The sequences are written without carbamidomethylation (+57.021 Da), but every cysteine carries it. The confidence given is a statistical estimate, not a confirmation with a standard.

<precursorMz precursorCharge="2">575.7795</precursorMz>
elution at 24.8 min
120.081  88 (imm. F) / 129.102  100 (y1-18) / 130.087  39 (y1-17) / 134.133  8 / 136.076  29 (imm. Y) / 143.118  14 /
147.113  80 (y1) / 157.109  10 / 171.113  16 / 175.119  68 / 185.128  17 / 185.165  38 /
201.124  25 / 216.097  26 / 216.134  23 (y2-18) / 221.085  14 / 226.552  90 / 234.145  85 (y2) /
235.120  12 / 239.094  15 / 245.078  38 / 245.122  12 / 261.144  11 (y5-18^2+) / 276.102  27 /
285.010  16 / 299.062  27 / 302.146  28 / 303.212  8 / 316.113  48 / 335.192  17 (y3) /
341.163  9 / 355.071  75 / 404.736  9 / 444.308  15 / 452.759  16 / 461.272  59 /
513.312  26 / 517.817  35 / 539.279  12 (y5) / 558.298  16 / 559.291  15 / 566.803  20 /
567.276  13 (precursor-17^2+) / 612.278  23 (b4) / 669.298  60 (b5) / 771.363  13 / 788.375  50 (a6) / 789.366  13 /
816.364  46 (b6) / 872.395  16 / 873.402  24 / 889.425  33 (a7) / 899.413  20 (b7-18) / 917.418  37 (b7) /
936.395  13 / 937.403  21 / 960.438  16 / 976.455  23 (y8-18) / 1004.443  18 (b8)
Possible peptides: {"RYYEGFTSK": "confident"}
Formula: C53H75N13O16
Calculated mass: 1149.5455 Da
Intensity explained: 45%
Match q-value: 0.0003
Observed mass: 1149.544 Da
Stretches of unproven order: R1-E4

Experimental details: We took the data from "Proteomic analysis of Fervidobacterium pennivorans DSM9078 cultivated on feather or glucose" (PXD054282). The biological material was derived from Fervidobacterium pennivorans DSM 9078. Experimental condition: strain: DSM 9078; genome: CP003260. The proteins had been digested by trypsin. Note that the instrument was Orbitrap Exploris 480.